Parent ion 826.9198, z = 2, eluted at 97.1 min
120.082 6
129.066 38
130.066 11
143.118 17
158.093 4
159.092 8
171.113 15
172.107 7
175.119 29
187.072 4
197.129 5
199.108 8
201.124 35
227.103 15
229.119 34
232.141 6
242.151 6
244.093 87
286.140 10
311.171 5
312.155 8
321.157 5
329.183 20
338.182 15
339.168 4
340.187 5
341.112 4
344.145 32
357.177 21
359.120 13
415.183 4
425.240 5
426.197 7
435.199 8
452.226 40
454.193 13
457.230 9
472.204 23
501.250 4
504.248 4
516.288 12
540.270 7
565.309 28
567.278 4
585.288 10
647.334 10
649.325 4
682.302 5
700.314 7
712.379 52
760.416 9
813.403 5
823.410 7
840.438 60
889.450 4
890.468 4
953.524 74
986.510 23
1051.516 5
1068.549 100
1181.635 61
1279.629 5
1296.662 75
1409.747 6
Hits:
* GADLDLDLQFINYR: firm, 99%
PTMs: none
Formula: C74H113N19O24
Monoisotopic mass: 1651.8206 Da
Precursor mass error: +2.7 ppm
Matched intensity: 81%
Bonds covered: 12 of 13
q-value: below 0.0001
Protein: YajQ family cyclic di-GMP-binding protein (NMQ05_14680, A0ACD4B4C5)
Residues: 149-162
Observed mass: 1651.825 Da
Peak identities: 120.082 (F immonium), 129.066 (b2), 158.093 (y1-17), 175.119 (y1), 187.072 (int(AD)), 201.124 (int(DL-28)), 229.119 (int(DL)), 242.151 (int(LQ)), 244.093 (b3), 321.157 (y2-17), 329.183 (a4), 338.182 (y2), 339.168 (b4-18), 344.145 (int(DLD)), 357.177 (b4), 415.183 (int(ADLD)), 435.199 (y3-17), 452.226 (y3), 454.193 (b5-18), 457.230 (int(DLDL)), 472.204 (b5), 504.248 (int(DLQF)), 565.309 (y4), 567.278 (b6-18), 585.288 (b6), 682.302 (b7-18), 700.314 (b7), 712.379 (y5), 813.403 (b8), 823.410 (y6-17), 840.438 (y6), 953.524 (y7), 1051.516 (y8-17), 1068.549 (y8), 1181.635 (y9), 1279.629 (y10-17), 1296.662 (y10), 1409.747 (y11)

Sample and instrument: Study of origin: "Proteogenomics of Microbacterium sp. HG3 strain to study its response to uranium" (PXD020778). The origin of the sample is Microbacterium sp. Experimental condition: strain: HG3. Digest: trypsin. Measured on Q Exactive HF.